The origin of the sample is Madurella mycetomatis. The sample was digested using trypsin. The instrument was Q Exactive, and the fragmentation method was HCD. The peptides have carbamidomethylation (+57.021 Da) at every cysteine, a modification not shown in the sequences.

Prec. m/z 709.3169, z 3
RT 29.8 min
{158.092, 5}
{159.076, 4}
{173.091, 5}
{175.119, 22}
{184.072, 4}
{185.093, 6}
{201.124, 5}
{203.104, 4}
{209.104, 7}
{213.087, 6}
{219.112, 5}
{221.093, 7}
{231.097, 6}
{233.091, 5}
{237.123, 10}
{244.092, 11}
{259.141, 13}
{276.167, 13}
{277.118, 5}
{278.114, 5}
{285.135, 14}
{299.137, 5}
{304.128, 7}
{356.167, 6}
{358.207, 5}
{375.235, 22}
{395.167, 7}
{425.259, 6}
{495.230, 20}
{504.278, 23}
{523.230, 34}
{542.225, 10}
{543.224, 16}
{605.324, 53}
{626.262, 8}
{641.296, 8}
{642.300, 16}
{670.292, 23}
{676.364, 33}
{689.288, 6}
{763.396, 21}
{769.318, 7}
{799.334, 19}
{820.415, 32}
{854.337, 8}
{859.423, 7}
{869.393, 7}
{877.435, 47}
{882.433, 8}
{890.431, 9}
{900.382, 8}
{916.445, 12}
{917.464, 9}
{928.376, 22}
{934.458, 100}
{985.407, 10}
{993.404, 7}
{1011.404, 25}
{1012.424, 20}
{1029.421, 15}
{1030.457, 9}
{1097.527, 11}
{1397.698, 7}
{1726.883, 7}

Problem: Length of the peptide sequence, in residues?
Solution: It contains 21 residues.

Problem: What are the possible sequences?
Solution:
1. GADAAHFEETYGGGSATEVTR - very strong, 99%

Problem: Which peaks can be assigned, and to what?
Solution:
y1: 175.119
y2: 276.167
y3: 375.235
y4: 504.278
y5: 605.324
y6: 676.364
y7: 763.396
y8: 820.415
y9: 877.435
y10: 934.458
y11: 1097.527
b3: 244.092
b6: 523.230
b7: 670.292
b8: 799.334
b9: 928.376
b10: 1029.421
y1-NH3: 158.092
y2-NH3: 259.141
y3-NH3: 358.207
y9-H2O: 859.423
y10-H2O: 916.445
b10-H2O: 1011.404
a6: 495.230
a7: 642.300
a9: 900.382
internal-SA: 159.076
internal-AT: 173.091
internal-VT: 201.124
internal-ET-CO: 203.104
internal-AH: 209.104
internal-ET-H2O: 213.087
internal-YG: 221.093
internal-ET: 231.097
internal-FE: 277.118
internal-YGG: 278.114
internal-HF: 285.135
internal-DAAH: 395.167
internal-HFEE: 543.224

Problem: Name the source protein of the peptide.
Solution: tRNA ligase (MMYC01_202691, A0A175WA52), residues 400 to 420.

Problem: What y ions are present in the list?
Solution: y1, y2, y3, y4, y5, y6, y7, y8, y9, y10 and y11.